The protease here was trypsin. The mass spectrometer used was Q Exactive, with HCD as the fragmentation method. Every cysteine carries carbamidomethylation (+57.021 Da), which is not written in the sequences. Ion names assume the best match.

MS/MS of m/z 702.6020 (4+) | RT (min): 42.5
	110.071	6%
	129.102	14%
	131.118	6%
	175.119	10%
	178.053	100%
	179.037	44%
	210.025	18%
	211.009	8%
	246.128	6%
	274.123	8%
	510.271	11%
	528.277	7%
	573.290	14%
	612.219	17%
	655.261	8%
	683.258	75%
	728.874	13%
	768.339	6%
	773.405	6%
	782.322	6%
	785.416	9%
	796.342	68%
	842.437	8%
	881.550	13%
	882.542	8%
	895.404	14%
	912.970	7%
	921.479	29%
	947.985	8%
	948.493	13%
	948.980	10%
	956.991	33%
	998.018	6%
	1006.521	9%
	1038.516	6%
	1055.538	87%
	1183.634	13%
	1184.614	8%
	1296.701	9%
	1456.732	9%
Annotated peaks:
  175.119 y1+ +R
  573.290 y4+ +NFH
  773.405 y6+ +SL
  1055.538 y9+ +PAN
  528.277 y9++
  1183.634 y10+ +K
  1296.701 y11+ +L
  1456.732 y12+ +C
  728.874 y12++
  785.416 y13++ +L
  842.437 y14++ +N
  921.479 y16++ +GT
  956.991 y17++ +A
  1006.521 y18++ +V
  612.219 b6+
  683.258 b7+ +A
  796.342 b8+ +I
  895.404 b9+ +V
  1038.516 y9-NH3+
  912.970 y16-NH3++
  947.985 y17-H2O++
  948.493 y17-NH3++
  998.018 y18-NH3++
  655.261 a7+
  246.128 internal LC-CO
  274.123 internal LC
  110.071 imm. H
Proposed peptide: AGHCDAAIVAGTNLCLKPANSLNFHR [secure, 99%]
Modified residues: only the fixed ones
Molecular formula: C119H191N39O36S2
Monoisotopic mass: 2806.3755 Da
Explained intensity: 67%
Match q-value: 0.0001
Residues whose order the peaks leave open: A1-A6, G11-T12, P18-N20, S21-L22, N23-H25